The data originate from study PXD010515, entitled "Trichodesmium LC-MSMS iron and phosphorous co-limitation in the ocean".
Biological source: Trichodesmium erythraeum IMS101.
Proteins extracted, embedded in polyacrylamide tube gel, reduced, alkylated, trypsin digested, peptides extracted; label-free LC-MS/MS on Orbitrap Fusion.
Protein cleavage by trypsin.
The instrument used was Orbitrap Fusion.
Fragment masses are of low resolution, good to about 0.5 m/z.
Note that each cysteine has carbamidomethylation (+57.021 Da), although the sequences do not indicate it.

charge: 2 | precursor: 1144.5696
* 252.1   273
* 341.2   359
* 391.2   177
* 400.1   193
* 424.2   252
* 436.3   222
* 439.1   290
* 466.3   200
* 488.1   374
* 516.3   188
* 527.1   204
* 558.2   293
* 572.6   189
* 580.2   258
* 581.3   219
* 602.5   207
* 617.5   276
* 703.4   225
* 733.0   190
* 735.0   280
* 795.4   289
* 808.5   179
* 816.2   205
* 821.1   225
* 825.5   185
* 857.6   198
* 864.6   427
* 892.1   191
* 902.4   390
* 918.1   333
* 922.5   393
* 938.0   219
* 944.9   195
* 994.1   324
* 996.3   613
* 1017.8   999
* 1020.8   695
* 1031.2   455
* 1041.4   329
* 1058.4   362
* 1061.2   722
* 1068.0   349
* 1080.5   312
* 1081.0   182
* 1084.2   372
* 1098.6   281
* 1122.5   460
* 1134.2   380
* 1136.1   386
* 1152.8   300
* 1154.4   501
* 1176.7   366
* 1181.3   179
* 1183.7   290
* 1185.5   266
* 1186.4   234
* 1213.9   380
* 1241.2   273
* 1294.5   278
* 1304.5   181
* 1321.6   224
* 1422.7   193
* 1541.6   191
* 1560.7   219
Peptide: TALDSLAGHYSSYPNRPVPDK (confidence 90%)
Mods: none
Chemical formula: C101H154N28O33
Monoisotopic mass: 2287.1233 Da
Error: +0.6 ppm
Bond coverage: 6 of 20
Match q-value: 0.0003
Source protein: Photosystem II lipoprotein Psb27 (psb27, Q114S4)
Taxon: Trichodesmium erythraeum
Neutral mass: 2287.125 Da
Peaks accounted for:
488.1  b5+
602.5  b12++
808.5  y7-NH3+
825.5  y7+
892.1  y16-H2O++
922.5  y8+
1058.4  y19++
1098.6  b11-H2O+
1185.5  b12-H2O+
1186.4  b12-H2O+ isotope
1422.7  y12+
1560.7  b15-NH3+